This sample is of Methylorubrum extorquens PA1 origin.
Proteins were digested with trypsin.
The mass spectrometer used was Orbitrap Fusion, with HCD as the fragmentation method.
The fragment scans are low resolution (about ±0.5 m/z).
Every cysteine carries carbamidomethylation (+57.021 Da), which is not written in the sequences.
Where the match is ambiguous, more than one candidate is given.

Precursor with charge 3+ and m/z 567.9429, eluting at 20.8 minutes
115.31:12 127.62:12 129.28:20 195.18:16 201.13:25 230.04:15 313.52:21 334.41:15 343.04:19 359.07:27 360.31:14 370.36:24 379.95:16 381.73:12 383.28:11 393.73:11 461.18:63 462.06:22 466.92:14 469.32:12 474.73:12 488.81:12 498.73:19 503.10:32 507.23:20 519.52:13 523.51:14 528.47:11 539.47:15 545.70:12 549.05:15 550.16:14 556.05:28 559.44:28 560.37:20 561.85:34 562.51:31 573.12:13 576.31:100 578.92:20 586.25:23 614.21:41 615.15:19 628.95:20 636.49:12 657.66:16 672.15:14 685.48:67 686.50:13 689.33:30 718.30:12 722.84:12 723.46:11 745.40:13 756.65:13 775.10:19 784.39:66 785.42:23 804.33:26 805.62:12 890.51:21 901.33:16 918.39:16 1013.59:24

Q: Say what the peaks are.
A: 461.18 -> y4 | 576.31 -> y5 | 689.33 -> y6 | 804.33 -> y7 | 918.39 -> y8 | 201.13 -> b2 | 614.21 -> b5 | 685.48 -> b6 | 784.39 -> b7 | 507.23 -> b9++ | 586.25 -> a5 | 561.85 -> precursor-H2O+++ | 462.06 -> y4 M+1 | 615.15 -> b5 M+1 | 686.50 -> b6 M+1 | 785.42 -> b7 M+1

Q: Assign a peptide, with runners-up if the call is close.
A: AEREQAVNDIDGTQR - 99%

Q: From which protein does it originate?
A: Mechanosensitive ion channel family protein (KEC54_27525, A0AAX3WES0), residues 174 to 188; it is shared, with other genes numbering 1.

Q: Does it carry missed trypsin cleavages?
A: The count is 1, after R3.